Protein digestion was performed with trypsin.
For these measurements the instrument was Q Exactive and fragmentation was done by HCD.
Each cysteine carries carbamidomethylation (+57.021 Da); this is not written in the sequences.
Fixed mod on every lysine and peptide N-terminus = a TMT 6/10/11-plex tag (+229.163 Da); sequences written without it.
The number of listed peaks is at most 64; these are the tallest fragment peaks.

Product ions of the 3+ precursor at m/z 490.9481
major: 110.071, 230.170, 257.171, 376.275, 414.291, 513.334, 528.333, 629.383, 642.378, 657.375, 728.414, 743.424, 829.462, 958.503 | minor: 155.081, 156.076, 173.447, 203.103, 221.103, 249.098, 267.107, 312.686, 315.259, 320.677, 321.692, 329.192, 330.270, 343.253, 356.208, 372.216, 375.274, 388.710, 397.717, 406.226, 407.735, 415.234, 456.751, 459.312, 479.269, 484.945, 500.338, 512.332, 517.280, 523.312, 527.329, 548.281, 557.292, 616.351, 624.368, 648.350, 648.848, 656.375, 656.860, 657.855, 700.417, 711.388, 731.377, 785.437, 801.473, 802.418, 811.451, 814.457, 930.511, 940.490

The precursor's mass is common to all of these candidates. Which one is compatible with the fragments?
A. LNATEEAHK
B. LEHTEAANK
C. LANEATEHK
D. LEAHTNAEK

The answer is C, LANEATEHK. b and y ions that find a matching peak: 8 for A, 3 for B, 17 for C and 3 for D.

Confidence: confident
Assigned peaks: 657.375 b4 | 376.275 y1 | 513.334 y2 | 257.171 y2^2+ | 528.333 b3 | 728.414 b5 | 230.170 tag ion | 642.378 y3 | 743.424 y4 | 829.462 b6 | 414.291 b2 | 110.071 Imm-H | 629.383 a4 | 958.503 b7 | 312.686 y3-18^2+ | 343.253 b1 | 811.451 b6-18 | 624.368 y3-18 | 484.945 prec-18^3+ | 372.216 y4^2+ | 700.417 a5 | 930.511 a7 | 940.490 b7-18 | 321.692 y3^2+ | 814.457 y5 | 315.259 a1 | 500.338 a3 | 407.735 y5^2+ | 249.098 int(EH-18) | 267.107 int(EH) | 548.281 b8^2+ | 711.388 b5-17